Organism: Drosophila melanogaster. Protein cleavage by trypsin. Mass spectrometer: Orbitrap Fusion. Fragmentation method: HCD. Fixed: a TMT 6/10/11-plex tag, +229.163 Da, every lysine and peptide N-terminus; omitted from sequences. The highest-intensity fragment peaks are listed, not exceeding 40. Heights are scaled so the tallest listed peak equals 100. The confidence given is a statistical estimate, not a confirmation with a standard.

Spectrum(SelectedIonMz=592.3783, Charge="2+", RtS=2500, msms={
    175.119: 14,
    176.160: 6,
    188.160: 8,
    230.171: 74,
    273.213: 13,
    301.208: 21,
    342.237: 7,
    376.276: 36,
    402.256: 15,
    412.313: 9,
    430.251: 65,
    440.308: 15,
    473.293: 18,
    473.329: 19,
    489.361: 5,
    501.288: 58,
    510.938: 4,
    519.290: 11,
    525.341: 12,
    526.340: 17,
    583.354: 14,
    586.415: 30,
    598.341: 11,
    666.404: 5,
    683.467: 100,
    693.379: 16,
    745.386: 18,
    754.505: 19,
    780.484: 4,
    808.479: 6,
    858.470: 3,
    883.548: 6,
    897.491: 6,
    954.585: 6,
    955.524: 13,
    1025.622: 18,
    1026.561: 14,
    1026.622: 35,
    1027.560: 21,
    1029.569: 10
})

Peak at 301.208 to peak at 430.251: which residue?
The observed gap, 129.043, agrees with the residue mass of glutamate (E), 129.043.

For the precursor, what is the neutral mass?
Neutral mass: 1182.742 Da; formula: (m/z − 1.00728) × 2.

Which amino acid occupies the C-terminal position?
K = lysine.

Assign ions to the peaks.
376.276 y1 +K
489.361 y2 +I
586.415 y3 +P
683.467 y4 +P
342.237 y4^2
754.505 y5 +A
883.548 y6 +E
301.208 b1 +A
430.251 b2 +E
501.288 b3 +A
598.341 b4 +P
808.479 b6 +PI
273.213 a1
402.256 a2
473.293 a3
780.484 a6
230.171 intact tag

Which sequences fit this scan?
AEAPPIK, confident, 99%

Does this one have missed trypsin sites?
No missed sites.